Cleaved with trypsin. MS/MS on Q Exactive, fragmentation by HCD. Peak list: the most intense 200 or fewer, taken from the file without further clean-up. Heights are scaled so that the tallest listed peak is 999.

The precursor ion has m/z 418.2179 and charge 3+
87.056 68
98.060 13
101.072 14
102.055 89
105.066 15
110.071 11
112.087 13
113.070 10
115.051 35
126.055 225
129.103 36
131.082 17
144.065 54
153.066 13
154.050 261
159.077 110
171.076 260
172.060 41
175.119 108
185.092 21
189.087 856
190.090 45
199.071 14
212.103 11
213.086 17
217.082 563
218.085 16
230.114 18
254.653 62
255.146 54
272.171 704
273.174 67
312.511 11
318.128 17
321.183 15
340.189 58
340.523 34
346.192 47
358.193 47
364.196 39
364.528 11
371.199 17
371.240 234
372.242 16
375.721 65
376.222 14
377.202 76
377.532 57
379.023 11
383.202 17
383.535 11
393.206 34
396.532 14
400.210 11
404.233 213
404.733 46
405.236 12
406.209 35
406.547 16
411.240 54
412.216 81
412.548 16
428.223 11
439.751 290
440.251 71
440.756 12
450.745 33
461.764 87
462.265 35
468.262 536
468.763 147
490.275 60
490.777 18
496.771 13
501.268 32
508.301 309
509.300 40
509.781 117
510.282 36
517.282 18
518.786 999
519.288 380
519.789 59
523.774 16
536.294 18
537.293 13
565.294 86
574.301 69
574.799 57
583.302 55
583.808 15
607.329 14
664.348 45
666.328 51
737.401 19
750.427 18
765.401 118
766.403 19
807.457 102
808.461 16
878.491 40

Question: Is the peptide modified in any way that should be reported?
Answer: Yes, report a diglycine remnant of ubiquitin on K7.

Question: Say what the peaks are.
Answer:
  518.79 y9²⁺
  189.09 a2
  272.17 y2
  217.08 b2
  468.26 y8²⁺
  519.29 y9²⁺ 13C
  508.30 y4
  439.75 y7²⁺
  371.24 y3
  404.23 y6²⁺
  468.76 y8²⁺ 13C
  509.78 y9-H2O²⁺
  159.08 int(TG)
  175.12 y1
  807.46 y6
  102.06 Imm-E
  412.22 precursor-H2O³⁺
  440.25 y7²⁺ 13C
  574.30 y10-H2O²⁺
  273.17 y2 13C
  375.72 y5²⁺
  254.65 y4²⁺
  519.79 y9²⁺ 13C2
  574.80 y10-H2O²⁺ 13C
  583.30 y10²⁺
  255.15 y2-NH3
  346.19 y9³⁺
  404.73 y6²⁺ 13C
  190.09 a2 13C
  509.30 y4 13C
  878.49 y7
  510.28 y9-H2O²⁺ 13C
  230.11 int(TGA)
  536.29 int(GK[GG]HV)
  131.08 int(TG-CO)
  318.13 b3
  808.46 y6 13C
  412.55 precursor-H2O³⁺ 13C
  218.09 b2 13C
  372.24 y3 13C
  583.81 y10²⁺ 13C
  199.07 b2-H2O
  376.22 y5²⁺ 13C
  112.09 Imm-R-NH3
  405.24 y6²⁺ 13C2
  440.76 y7²⁺ 13C2
  110.07 Imm-H
  428.22 int(GAGK[GG])
  212.10 int(TGA-H2O)
  312.51 y8³⁺

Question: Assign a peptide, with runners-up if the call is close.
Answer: SETGAGK[GG]HVPR (0.99)